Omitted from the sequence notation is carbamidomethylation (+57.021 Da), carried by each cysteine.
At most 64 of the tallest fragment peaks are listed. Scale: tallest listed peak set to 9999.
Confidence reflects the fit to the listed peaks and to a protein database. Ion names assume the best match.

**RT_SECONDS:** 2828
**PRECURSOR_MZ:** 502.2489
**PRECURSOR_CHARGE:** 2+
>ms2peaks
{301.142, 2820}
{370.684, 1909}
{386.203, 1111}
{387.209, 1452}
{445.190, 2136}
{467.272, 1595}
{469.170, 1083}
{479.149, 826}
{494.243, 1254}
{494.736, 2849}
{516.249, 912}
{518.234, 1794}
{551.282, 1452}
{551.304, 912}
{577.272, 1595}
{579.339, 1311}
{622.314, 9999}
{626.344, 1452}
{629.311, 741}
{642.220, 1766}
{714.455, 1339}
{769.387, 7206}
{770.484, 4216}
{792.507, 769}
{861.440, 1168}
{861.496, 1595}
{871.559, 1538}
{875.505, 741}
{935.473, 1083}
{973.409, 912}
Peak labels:
  551.28 y4
  622.31 y5 +A
  769.39 y6 +F
  386.20 y3-H2O
  494.24 int FAFQ
Possible identities:
1) AYFAFQEK: 90%
Calculated monoisotopic mass: 1002.4811 Da
Precursor mass error: +2.2 ppm
Share of listed intensity explained: 35%
Bonds covered: 3 of 7
Taxon: Flavobacterium johnsoniae
Neutral mass: 1002.483 Da
Order not fixed by the main ion series: A1-Y2, F5-K8

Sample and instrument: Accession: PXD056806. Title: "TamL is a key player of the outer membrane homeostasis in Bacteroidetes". Biological source: Flavobacterium johnsoniae. Conditions of this sample: medium: CYE medium. The proteins had been digested by trypsin. The instrument in this experiment was timsTOF Pro.